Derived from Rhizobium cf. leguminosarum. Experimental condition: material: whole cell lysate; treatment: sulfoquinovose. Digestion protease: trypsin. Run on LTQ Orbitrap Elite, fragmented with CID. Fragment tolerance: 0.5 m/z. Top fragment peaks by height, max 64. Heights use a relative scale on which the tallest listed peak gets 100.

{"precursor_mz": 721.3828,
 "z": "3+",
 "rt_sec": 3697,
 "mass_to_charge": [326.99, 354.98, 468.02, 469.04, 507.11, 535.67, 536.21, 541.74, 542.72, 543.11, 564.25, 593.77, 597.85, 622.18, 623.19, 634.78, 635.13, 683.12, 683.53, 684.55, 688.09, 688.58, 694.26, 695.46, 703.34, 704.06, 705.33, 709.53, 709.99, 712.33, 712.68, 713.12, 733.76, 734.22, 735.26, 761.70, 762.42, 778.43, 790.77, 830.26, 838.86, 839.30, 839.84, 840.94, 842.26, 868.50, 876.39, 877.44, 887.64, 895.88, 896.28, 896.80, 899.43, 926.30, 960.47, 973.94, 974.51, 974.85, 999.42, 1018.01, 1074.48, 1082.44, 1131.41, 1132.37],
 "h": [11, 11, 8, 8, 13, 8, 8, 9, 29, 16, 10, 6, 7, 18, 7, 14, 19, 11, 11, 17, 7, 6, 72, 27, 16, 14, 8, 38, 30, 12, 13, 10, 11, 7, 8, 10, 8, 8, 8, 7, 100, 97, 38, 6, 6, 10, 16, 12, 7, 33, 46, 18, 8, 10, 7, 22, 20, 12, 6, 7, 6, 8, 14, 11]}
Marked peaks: [(622.18, "y6"), (735.26, "y7 +I"), (960.47, "y9 +PQ"), (1074.48, "y11 +GG"), (1131.41, "y12 +G"), (635.13, "y13^2 +H"), (684.55, "y14^2 +V"), (733.76, "y15^2 +V"), (838.86, "y17^2 +PI"), (896.28, "y18^2 +N"), (597.85, "y18^3"), (973.94, "y20^2 +GV"), (778.43, "b8-NH3"), (705.33, "b15-H2O^2"), (899.43, "b19-H2O^2"), (623.19, "y6 iso1"), (1132.37, "y12 iso1")]
Possible sequences:
* QSGVNPIVVHGGGPQIGAM[+15.9949]LSK	99%
Mods: oxidation on M19 | Molecular formula: C93H156N28O29S | Error: -2.2 ppm | Matched intensity: 29% | Bond coverage: 11 of 21 | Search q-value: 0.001 | Observed mass: 2161.127 Da